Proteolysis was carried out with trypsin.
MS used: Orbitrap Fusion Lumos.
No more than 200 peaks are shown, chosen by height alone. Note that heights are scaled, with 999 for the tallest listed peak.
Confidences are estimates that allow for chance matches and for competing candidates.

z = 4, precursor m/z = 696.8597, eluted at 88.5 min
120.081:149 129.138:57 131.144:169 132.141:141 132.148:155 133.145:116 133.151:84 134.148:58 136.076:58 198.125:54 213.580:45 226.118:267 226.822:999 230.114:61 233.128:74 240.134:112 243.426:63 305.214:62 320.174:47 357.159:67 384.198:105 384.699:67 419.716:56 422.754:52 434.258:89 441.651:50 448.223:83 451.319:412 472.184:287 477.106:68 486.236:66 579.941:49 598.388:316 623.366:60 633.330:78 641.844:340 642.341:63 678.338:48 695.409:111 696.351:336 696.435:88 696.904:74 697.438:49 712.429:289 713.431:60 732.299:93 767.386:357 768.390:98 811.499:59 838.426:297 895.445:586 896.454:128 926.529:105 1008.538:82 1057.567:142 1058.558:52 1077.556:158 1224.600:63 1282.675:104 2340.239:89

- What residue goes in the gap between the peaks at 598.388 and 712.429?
  Observed 114.041, residue mass 114.043, matched to asparagine (N).

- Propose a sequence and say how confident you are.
  (+304.21)-EFDAAGISFPYPQMDVNFK(+304.21)
Conf.: 0.99
Not ruled out: n/a

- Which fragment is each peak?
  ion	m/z
b6	895.445
y1	451.319
b4	767.386
y8^2	641.844
y2	598.388
b5	838.426
y3	712.429
internal-PQMD	472.184
internal-PQ	226.118
tag reporter	131.144
b8-H2O	1077.556
tag reporter	132.148
imm(F)	120.081
y6	1057.567
tag reporter	132.141
b6 M+1	896.454
tag reporter	133.145
y5	926.529
y8	1282.675
b4 M+1	768.390
internal-PYPQMD	732.299
b1	434.258
tag reporter	133.151
b7	1008.538
y8-NH3^2	633.330
internal-PQM	357.159
internal-PYPQ	486.236
y8^2 M+1	642.341
cleaved tag	305.214
y3 M+1	713.431
y4	811.499
tag reporter	134.148
imm(Y)	136.076
tag reporter	129.138
internal-PQ-CO	198.125
b3-H2O	678.338

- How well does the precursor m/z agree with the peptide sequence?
  Taking 696.8604 as the calculated m/z, the error equals -1.0 ppm.

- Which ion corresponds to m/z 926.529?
  Ion: y5. m/z: 926.529. Corresponds to the last 5 residues (DVNFK), charge 1+.

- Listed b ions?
  b1, b4, b5, b6 and b7.